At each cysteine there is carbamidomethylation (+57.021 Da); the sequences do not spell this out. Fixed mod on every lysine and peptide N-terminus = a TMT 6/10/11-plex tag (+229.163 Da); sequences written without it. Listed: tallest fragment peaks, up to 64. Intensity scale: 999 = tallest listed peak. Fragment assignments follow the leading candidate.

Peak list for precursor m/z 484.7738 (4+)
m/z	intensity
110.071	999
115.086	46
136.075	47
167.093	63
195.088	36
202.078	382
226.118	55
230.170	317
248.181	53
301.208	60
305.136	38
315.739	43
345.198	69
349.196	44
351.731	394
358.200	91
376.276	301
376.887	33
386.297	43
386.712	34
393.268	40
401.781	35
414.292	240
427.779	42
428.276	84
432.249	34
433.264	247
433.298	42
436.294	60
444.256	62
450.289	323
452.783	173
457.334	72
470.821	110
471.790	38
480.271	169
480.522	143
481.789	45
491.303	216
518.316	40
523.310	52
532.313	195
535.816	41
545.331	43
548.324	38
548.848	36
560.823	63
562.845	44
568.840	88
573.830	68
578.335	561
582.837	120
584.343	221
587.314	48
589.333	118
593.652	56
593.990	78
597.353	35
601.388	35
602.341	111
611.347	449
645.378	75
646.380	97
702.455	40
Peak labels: 376.28 is y1; 491.30 is y2; 578.34 is y3; 358.20 is y4++; 386.71 is y5++; 702.46 is b2; 351.73 is b2++; 433.26 is b3++; 481.79 is b4++; 532.31 is b5++; 582.84 is b6++; 611.35 is b7++; 349.20 is y4-H2O++; 523.31 is b5-H2O++; 573.83 is b6-H2O++; 602.34 is b7-H2O++; 480.27 is p-H2O++++; 480.52 is p-NH3++++; 167.09 is internal-GH-CO; 195.09 is internal-GH; 110.07 is imm(H); 136.08 is imm(Y); 230.17 is tag ion
Proposed peptides:
1. KDYPTTGHSDK - 0.99
PTMs: only the fixed ones
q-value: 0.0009
Neutral mass: 1935.066 Da
Termini: one end was not made by the enzyme

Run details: The biological material was derived from Chryseobacterium sp. P567. Conditions of this sample: strain: WX1; material: cells; time: 24 h; medium: doxycycline degradation medium. Digestion: trypsin. How were the spectra acquired? On Orbitrap Exploris 480, using HCD.